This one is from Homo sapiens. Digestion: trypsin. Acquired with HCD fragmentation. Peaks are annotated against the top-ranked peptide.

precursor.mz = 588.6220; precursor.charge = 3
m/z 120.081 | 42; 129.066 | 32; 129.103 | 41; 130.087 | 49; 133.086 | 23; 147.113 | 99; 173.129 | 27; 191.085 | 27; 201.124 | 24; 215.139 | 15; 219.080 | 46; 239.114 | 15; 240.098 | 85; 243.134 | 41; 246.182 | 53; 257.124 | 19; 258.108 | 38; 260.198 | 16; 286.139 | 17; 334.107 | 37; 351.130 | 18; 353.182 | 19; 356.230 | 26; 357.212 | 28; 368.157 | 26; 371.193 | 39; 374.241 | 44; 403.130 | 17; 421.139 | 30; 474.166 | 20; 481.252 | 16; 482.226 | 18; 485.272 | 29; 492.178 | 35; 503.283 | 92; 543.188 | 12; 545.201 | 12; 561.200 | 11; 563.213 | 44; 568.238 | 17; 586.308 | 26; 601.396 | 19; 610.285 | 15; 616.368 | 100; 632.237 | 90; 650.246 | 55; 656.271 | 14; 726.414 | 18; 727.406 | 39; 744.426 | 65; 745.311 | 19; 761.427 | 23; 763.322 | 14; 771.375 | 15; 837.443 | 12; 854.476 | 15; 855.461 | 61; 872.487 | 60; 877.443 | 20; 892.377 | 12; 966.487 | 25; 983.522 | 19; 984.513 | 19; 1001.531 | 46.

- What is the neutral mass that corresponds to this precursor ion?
  Computed: 1762.844 Da. Method: (m/z − 1.00728) × 3.

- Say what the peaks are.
  147.113 y1 | 246.182 y2 | 374.241 y3 | 503.283 y4 | 616.368 y5 | 744.426 y6 | 872.487 y7 | 1001.531 y8 | 219.080 b2 | 334.107 b3 | 421.139 b4 | 492.178 b5 | 563.213 b6 | 650.246 b7 | 892.377 b9 | 129.103 y1-H2O | 130.087 y1-NH3 | 356.230 y3-H2O | 357.212 y3-NH3 | 485.272 y4-H2O | 726.414 y6-H2O | 727.406 y6-NH3 | 854.476 y7-H2O | 855.461 y7-NH3 | 983.522 y8-H2O | 403.130 b4-H2O | 474.166 b5-H2O | 545.201 b6-H2O | 632.237 b7-H2O | 191.085 a2 | 173.129 internal-SL-CO | 201.124 internal-SL | 215.139 internal-LE-CO | 240.098 internal-EQ-H2O | 243.134 internal-LE | 257.124 internal-QQ | 258.108 internal-EQ | 353.182 internal-LEQ-H2O | 371.193 internal-LEQ

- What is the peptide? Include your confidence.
  M(+15.99)ADSAASLEQQLEQVK
Estimated probability: 0.99
Other contenders: none

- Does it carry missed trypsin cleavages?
  None present.

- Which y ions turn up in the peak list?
  y1, y2, y3, y4, y5, y6, y7 and y8.